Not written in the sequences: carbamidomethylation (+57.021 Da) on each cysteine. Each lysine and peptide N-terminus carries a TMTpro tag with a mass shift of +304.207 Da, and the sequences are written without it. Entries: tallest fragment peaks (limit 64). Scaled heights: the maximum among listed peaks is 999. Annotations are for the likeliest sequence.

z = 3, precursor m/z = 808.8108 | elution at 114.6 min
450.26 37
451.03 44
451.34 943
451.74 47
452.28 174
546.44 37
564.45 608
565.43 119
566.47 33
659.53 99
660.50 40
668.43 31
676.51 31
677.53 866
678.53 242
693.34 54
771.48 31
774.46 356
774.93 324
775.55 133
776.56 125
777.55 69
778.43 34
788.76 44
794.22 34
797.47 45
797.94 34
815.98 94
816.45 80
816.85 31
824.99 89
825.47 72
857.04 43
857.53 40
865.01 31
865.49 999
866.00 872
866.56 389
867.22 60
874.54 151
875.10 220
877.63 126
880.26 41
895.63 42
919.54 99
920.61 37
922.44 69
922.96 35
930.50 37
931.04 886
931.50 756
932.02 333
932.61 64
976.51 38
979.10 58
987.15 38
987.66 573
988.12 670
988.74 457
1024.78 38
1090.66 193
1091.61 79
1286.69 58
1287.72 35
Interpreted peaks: 865.49 -> b14-H2O 2+, 451.34 -> y1, 931.04 -> b15 2+, 677.53 -> y3, 564.45 -> y2, 987.66 -> b16 2+, 774.46 -> b12 2+, 678.53 -> y3 isotope, 1090.66 -> b8, 874.54 -> b14 2+, 877.63 -> y5, 776.56 -> y4, 565.43 -> y2 isotope, 919.54 -> b6, 815.98 -> b13-H2O 2+, 824.99 -> b13 2+, 1091.61 -> b8 isotope, 777.55 -> y4 isotope, 1286.69 -> b10, 693.34 -> b4, 976.51 -> b7, 1024.78 -> y6, 920.61 -> b6 isotope, 546.44 -> y2-H2O, 1287.72 -> b10 isotope
Match: SDDALLGNPVNFTVILK (0.99)
Elemental formula: C98[13C]14H184N22[15N]4O32
Explained intensity: 55%
Termini: one end was not made by the enzyme

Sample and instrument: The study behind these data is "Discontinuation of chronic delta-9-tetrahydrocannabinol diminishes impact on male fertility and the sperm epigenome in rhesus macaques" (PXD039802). The sample was prepared from Macaca mulatta. Experimental condition: run type: fraction series; material: seminal fluid; mixed conditions: pre-THC, moderate THC, heavy THC and post-discontinuation samples plus pooled reference. Enzyme used for proteolysis: trypsin. The mass spectrometer used for acquisition was Orbitrap Fusion. Fragment masses are of low resolution, good to about 0.5 m/z.